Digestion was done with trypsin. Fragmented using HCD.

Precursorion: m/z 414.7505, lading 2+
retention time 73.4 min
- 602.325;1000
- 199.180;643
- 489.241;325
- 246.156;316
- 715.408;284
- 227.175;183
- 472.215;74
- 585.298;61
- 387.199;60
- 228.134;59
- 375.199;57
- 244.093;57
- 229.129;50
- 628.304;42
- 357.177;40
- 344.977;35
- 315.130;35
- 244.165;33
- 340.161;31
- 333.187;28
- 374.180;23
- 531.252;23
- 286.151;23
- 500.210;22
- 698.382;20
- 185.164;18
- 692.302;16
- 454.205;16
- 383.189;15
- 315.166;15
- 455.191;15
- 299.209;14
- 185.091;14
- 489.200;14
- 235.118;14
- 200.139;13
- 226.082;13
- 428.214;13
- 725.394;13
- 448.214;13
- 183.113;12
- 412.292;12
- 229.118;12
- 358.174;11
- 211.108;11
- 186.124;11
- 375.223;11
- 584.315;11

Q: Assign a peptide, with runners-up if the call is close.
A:
1. LLLNEAR (prob. 99%)

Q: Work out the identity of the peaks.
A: 199.180 = a2 | 200.139 = int LN-CO | 226.082 = int NE-H2O | 227.175 = b2 | 228.134 = int LN | 229.129 = y2-NH3 | 244.093 = int NE | 246.156 = y2 | 315.130 = int NEA | 357.177 = int LNE | 358.174 = y3-NH3 | 375.199 = y3 | 428.214 = int LNEA | 472.215 = y4-NH3 | 489.241 = y4 | 584.315 = y5-H2O | 585.298 = y5-NH3 | 602.325 = y5 | 698.382 = y6-NH3 | 715.408 = y6

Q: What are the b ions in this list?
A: b2.

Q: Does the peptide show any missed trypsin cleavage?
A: No site was missed.

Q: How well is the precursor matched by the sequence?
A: Compared with the calculated m/z (414.7505), the error amounts to -0.1 ppm.